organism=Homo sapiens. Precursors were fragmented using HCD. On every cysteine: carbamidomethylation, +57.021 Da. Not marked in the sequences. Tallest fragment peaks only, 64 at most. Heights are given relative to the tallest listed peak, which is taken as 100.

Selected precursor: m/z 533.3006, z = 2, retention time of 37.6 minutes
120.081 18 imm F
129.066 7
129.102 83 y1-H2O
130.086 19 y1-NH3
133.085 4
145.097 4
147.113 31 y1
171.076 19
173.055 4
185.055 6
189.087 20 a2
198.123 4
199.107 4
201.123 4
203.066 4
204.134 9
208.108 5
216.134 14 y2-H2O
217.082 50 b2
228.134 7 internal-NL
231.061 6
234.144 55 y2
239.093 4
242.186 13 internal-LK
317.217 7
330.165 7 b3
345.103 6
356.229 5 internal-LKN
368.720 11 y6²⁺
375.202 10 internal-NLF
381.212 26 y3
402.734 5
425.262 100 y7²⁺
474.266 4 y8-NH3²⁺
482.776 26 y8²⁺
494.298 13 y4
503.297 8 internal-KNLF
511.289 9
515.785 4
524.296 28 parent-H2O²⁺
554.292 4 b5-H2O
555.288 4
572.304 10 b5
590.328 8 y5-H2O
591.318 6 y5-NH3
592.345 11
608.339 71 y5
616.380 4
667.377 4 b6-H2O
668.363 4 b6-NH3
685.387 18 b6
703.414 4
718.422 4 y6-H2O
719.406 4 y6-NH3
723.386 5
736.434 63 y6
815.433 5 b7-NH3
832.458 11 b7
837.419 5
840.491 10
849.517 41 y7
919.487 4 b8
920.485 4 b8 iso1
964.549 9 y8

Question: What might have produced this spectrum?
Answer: TDLKNLFSK
Probability correct: 0.99

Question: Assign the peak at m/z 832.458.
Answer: m/z: 832.458 | Ion: b7 | Description: the first 7 residues (TDLKNLF), charge 1+

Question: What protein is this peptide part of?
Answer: Scaffold attachment factor B1 (SAFB, Q15424), residues 420 to 428; number of other genes with the same peptide: 1.